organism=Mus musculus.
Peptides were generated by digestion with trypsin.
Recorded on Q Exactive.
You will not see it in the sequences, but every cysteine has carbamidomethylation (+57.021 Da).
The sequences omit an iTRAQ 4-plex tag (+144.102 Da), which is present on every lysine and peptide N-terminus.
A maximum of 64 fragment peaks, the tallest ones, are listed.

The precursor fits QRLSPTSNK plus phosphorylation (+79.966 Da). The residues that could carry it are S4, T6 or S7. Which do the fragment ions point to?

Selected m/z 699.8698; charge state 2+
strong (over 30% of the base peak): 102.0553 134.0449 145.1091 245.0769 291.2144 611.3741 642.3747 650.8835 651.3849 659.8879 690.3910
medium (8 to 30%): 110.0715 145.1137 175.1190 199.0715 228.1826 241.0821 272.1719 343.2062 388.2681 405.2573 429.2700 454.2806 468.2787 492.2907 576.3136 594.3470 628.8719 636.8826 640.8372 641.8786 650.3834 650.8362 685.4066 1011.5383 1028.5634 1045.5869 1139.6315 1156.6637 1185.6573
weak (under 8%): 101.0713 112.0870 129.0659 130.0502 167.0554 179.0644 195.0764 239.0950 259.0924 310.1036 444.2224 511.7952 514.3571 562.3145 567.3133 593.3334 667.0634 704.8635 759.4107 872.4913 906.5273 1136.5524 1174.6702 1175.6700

The ions y(4)+ at 593.3334 and y(5)+ at 690.3910 fit S4 and not T6. The ion evidence from y(3)+ at 492.2907, y(4)+ at 593.3334 and y(5)+ at 690.3910 matches a modified S4 and not a modification on S7. The modification is placed on S4, which gives QRLS[Phospho]PTSNK.

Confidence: 99%
Peaks accounted for: imm Q 101.07, imm R-NH3 112.09, cleaved tag 145.11, y(1)+ 291.21, y(2)+ 405.26, b(2)+ 429.27, y(3)+ 492.29, a(3)+ 514.36, y(4)-NH3+ 576.31, y(4)+ 593.33, b(4)-H3PO4+ 611.37, parent-H3PO4++ 650.88, parent-H3PO4++ M+1 651.38, y(5)+ 690.39, y(6)-H3PO4+ 759.41, y(7)-H3PO4+ 872.49